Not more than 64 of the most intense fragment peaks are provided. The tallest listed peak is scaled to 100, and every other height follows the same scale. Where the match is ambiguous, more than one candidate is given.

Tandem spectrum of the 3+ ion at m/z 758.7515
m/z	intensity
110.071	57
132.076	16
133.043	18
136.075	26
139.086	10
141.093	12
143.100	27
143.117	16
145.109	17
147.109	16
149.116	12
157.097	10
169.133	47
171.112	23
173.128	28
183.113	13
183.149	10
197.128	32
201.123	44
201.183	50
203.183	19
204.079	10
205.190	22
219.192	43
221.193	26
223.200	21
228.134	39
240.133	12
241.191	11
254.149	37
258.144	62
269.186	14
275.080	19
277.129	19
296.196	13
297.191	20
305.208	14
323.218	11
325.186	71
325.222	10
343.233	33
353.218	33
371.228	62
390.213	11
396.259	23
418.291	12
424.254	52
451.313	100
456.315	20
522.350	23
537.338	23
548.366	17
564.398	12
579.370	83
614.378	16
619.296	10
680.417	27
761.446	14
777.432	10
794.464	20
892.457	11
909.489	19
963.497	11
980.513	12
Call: ISLGLPVGAVINC[Carbamidomethyl]ADNTGAK[iTRAQ8plex] (90%)
Formula: C91[13C]7H168N27[15N]O31S
Mass error: -1.3 ppm
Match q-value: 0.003
Order not fixed by the main ion series: I1-S2, L3-G4, L5-C13
Explained peaks:
- immonium C(cam), 133.043
- a2, 173.128
- b2-H2O, 183.113
- b2, 201.123
- int. VGA, 228.134
- int. SLG-H2O, 240.133
- int. PVG, 254.149
- int. SLG, 258.144
- b3-H2O, 296.196
- whole tag, 305.208
- int. PVGA, 325.186
- a4, 343.233
- b4-H2O, 353.218
- b4, 371.228
- y1, 451.313
- y2, 522.350
- y3, 579.370
- y9-NH3^2, 619.296
- y4, 680.417
- y5-NH3, 777.432
- y5, 794.464
- y6-NH3, 892.457
- y6, 909.489
- y7-NH3, 963.497
- y7, 980.513

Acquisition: The digestion used trypsin. Instrument | Q Exactive.